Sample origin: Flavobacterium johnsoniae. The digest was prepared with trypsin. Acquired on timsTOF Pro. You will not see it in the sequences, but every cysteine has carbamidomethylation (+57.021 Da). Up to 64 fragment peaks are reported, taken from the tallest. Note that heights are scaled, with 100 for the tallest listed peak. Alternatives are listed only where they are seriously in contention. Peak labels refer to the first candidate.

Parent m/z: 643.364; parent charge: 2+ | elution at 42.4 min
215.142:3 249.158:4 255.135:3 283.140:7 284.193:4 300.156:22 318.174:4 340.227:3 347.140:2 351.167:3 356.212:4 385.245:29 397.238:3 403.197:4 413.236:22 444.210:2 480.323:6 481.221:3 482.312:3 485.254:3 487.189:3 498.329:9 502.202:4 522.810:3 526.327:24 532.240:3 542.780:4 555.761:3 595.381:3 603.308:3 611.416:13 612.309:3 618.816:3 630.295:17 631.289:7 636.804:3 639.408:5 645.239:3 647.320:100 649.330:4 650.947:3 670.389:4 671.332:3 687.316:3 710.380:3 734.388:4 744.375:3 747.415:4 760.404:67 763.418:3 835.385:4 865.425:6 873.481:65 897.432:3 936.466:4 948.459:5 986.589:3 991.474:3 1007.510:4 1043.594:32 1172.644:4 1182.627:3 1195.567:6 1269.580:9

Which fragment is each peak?
215.14 = a2+; 300.16 = b3+; 318.17 = y3+; 347.14 = int TMN; 385.25 = a4+; 413.24 = b4+; 498.33 = a5+; 526.33 = b5+; 611.42 = a6+; 630.30 = y6-NH3+; 639.41 = b6+; 647.32 = y6+; 760.40 = y7+; 873.48 = y8+; 986.59 = y9+; 1043.59 = y10+; 1172.64 = y11+

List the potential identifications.
IEGILIPTMNGK
Assignment confidence: very high, 99%